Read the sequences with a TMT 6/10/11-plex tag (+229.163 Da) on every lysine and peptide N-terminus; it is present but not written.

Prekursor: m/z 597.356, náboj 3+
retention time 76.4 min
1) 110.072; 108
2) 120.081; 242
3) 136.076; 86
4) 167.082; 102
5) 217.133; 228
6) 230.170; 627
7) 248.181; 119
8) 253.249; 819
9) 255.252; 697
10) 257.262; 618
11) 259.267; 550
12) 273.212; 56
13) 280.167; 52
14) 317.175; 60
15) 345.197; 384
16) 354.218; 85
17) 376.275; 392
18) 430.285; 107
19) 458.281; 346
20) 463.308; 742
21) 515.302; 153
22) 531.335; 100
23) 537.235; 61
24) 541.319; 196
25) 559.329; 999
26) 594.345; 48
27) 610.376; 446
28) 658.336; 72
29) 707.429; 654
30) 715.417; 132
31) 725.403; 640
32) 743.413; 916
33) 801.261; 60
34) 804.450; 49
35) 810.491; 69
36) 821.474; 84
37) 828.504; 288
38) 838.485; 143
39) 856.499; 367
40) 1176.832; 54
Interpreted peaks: y1 +K 376.28, y2 +S 463.31, y3 +F 610.38, y4 +P 707.43, y4++ 354.22, y5 +N 821.47, b1 +D 345.20, b2 +L 458.28, b3 +T 559.33, b5 +PS 743.41, b6 +I 856.50, y5-NH3 804.45, b3-H2O 541.32, b5-H2O 725.40, b6-H2O 838.49, a2 430.29, a3 531.34, a5 715.42, a6 828.50, immonium F 120.08, whole tag 230.17
Best hit: DLTPSILNPFSK
P(correct): 99%
Also possible: none found
Formula: C77[13C]8H138N16[15N]2O23 | Theoretical neutral mass: 1789.0391 Da | Share of listed intensity explained: 66% | Cleavages seen: 10 of 11 | Taxon: Pisum sativum

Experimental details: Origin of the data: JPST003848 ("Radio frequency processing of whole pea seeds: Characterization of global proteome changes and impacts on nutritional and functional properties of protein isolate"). The sample originates from Lathyrus oleraceus subsp. oleraceus. Sample conditions: material: seed protein isolate. Peptides were produced with trypsin as the protease. Data were collected on Q Exactive.